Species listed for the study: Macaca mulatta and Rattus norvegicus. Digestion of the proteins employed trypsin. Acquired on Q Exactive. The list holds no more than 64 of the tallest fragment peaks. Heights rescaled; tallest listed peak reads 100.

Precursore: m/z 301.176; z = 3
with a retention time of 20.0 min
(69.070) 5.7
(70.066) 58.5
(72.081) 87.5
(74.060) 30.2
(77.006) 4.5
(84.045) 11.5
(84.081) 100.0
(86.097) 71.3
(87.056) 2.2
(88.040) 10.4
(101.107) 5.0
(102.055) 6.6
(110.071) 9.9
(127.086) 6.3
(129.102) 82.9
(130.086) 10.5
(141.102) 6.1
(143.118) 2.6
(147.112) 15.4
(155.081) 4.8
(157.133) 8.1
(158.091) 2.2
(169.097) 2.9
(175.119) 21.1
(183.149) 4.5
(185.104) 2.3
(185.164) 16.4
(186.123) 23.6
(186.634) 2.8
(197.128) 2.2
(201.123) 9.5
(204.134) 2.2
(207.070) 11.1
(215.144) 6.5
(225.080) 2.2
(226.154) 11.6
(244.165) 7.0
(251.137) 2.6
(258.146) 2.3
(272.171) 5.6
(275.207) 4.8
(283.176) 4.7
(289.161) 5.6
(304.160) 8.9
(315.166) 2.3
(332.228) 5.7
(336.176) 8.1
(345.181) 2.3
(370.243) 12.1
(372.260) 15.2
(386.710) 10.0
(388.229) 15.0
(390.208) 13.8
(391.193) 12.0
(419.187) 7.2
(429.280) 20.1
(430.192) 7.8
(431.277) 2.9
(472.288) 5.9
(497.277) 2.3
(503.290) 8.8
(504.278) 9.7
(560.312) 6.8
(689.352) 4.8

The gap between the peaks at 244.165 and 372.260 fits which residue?
Peak-to-peak difference 128.095; matches lysine (K), residue mass 128.095.

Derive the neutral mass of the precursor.
Evaluating 3 × (m/z − 1.00728) gives 900.506 Da.

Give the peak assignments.
70.066 imm. P
74.060 y1++
84.045 imm. E-H2O
84.081 imm. K-NH3
101.107 a1+
102.055 imm. E
129.102 y1-H2O+
130.086 y1-NH3+
147.112 y1+
186.634 y3++
215.144 y4++
226.154 y2-H2O+
244.165 y2+
372.260 y3+
429.280 y4+

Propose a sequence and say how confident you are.
KSQEGKPK
Confidence in the match: 0.90

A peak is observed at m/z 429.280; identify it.
What appears at m/z 429.280 is y4+, namely the last 4 residues (GKPK), charge 1+.